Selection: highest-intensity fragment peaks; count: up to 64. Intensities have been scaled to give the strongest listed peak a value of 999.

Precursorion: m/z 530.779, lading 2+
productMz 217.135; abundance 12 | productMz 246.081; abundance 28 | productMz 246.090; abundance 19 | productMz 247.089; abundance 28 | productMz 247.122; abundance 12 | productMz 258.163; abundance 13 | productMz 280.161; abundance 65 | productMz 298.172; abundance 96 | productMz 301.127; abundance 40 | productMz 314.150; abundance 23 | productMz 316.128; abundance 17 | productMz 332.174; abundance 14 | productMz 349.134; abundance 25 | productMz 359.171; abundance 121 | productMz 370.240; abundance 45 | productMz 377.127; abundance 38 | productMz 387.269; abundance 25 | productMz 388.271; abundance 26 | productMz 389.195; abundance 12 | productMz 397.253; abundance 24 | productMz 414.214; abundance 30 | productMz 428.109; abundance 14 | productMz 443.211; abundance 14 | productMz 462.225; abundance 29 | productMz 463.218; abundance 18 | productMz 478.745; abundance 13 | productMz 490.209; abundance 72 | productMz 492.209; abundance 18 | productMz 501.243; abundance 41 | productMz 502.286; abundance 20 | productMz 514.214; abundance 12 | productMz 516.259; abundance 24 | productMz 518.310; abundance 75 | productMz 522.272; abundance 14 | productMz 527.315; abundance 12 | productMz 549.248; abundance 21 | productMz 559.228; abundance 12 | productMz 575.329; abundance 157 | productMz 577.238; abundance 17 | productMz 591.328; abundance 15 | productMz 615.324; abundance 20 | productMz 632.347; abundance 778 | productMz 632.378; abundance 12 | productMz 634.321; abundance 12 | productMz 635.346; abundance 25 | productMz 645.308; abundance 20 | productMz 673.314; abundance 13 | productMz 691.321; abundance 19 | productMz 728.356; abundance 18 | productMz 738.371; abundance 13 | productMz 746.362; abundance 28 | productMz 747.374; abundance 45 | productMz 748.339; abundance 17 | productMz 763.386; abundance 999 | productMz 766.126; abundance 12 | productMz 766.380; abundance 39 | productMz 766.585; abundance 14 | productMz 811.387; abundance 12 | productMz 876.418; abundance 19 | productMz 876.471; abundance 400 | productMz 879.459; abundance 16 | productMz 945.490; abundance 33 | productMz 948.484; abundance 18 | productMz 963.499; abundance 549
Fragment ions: 246.09 [int MGG], 280.16 [b3-H2O], 298.17 [b3], 359.17 [int IMGG], 370.24 [y3-NH3], 377.13 [int MGGM], 387.27 [y3], 518.31 [y4], 522.27 [precursor-NH3²⁺], 575.33 [y5], 615.32 [y6-NH3], 632.35 [y6], 746.36 [y7-NH3], 763.39 [y7], 876.47 [y8], 945.49 [y9-H2O], 963.50 [y9]
Rank 1: PSIMGGMIVR
How sure: almost certain
PTMs: none | Molecular formula: C45H81N13O12S2 | Calculated monoisotopic mass: 1059.5569 Da | Intensity explained: 78% | Bond coverage: 7 of 9 | Neutral mass: 1059.543 Da | Specificity: one end was not made by the enzyme | Order not shown by the fragments: I8-R10

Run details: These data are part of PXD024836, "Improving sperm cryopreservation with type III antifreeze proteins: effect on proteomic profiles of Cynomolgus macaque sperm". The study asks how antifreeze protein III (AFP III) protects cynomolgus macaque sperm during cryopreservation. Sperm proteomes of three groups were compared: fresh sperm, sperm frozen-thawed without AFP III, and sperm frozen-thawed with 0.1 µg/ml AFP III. Recorded for this sample: organism: Macaca fascicularis; material: sperm. Cleaved with trypsin. Instrument used: timsTOF Pro.